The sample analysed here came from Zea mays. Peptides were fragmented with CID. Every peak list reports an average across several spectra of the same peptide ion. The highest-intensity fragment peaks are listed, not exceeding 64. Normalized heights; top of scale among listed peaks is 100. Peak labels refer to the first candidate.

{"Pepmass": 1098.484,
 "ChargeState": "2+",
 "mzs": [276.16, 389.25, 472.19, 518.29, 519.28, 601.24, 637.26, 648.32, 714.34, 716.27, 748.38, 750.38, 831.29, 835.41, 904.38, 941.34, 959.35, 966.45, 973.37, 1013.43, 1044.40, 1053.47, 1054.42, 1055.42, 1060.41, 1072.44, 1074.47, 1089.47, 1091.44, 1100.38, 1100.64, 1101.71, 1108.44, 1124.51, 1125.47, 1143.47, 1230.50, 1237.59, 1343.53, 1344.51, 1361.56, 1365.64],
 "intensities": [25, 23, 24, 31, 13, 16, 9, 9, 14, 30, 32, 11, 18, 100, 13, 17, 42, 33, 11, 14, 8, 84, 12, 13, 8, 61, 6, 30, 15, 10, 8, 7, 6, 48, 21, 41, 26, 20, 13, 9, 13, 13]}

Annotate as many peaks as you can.
y2 +TR = 276.16, y3 +I = 389.25, y4 +E = 518.29, y6 +TE = 748.38, y7 +S = 835.41, y8 +M = 966.45, y9 +S = 1053.47, y10 +A = 1124.51, y11 +L = 1237.59, y12 +Q = 1365.64, y18^2 = 1013.43, b5 = 472.19, b6 +E = 601.24, b7 +D = 716.27, b8 +D = 831.29, b9 +Q = 959.35, b10 +L = 1072.44, b11 +A = 1143.47, b12 +S = 1230.50, b13 +M = 1361.56, b9-H2O = 941.34, b10-H2O = 1054.42, b10-NH3 = 1055.42, b11-H2O = 1125.47, b13-H2O = 1343.53, b13-NH3 = 1344.51, prec-H2O^2 = 1089.47, y4 iso1 = 519.28

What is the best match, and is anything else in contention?
* AVDDAEDDQLASMSTEEITR (almost certain)

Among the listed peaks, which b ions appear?
b5, b6, b7, b8, b9, b10, b11, b12 and b13.

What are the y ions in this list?
y2, y3, y4, y6, y7, y8, y9, y10, y11, y12 and y18.

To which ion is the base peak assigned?
m/z 835.41 represents y7, namely the last 7 residues (STEEITR), charge 1+.